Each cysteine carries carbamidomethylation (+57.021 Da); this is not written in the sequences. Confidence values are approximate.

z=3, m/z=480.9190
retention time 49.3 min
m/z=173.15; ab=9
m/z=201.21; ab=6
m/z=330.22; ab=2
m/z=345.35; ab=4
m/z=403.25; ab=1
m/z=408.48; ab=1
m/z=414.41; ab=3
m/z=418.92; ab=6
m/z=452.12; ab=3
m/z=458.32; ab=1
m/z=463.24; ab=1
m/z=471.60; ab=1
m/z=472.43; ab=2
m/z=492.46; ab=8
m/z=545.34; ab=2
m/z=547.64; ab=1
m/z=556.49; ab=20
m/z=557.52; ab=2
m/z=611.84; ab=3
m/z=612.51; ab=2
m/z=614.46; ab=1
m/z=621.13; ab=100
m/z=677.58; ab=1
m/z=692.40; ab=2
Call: SLEQFFGRETAR - near certain
Elemental formula: C63H97N19O20 | Precursor error: +13.5 ppm | Intensity explained: 89% | Bond coverage: 6 of 11 | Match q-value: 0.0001 | Precursor neutral mass: 1439.735 Da | Residues whose order the peaks leave open: G7-R12
Explained peaks:
m/z 173.15: a2
m/z 201.21: b2
m/z 345.35: y6²⁺
m/z 414.41: y10³⁺
m/z 418.92: y7²⁺
m/z 452.12: y11³⁺
m/z 492.46: y8²⁺
m/z 556.49: y9²⁺
m/z 611.84: y10-H2O²⁺
m/z 621.13: y10²⁺

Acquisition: Sample conditions: organism: Azotobacter chroococcum; strain: NCIMB 8003; material: cells. The digestion used trypsin. Fragment spectra were generated by CID and measured on Orbitrap Fusion. Fragment tolerance: 0.5 m/z.